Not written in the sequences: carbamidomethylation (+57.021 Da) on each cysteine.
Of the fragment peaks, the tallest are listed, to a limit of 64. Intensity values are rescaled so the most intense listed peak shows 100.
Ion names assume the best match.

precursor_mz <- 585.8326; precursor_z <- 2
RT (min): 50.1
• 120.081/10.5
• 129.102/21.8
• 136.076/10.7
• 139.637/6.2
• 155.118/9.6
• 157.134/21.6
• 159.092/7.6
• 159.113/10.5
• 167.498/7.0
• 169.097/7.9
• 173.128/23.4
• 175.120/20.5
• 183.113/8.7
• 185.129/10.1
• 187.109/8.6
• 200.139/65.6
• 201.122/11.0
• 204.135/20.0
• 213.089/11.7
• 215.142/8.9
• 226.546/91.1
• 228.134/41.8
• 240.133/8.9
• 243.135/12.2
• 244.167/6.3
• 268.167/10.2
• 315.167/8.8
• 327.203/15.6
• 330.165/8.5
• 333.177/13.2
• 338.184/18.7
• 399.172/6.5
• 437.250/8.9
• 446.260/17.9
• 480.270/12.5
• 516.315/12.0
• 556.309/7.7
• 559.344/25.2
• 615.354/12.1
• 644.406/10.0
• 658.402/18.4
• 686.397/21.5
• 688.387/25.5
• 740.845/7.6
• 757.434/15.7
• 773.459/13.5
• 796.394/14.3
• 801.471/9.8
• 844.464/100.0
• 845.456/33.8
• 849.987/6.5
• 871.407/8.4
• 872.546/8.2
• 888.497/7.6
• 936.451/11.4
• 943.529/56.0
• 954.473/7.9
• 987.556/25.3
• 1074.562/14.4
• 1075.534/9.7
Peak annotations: {"y1 +R": 175.120, "y5": 615.354, "y6 +A": 686.397, "y7 +A": 757.434, "y8 +S": 844.464, "y9 +V": 943.529, "b2 +NL": 228.134, "b3 +V": 327.203, "b6 +SAA": 556.309, "a2": 200.139}
Potential peptides:
- NLVSAAIQQAR - 99%
PTMs: none
Molecular formula: C49H87N17O16
Error: -0.9 ppm
Intensity explained: 33%
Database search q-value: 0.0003
Order taken from the database: N1-L2, I7-A10

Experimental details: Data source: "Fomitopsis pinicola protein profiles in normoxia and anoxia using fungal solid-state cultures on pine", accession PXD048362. Material from Fomitopsis pinicola was analysed. The digesting enzyme was trypsin. Spectra were acquired on Orbitrap Exploris 480.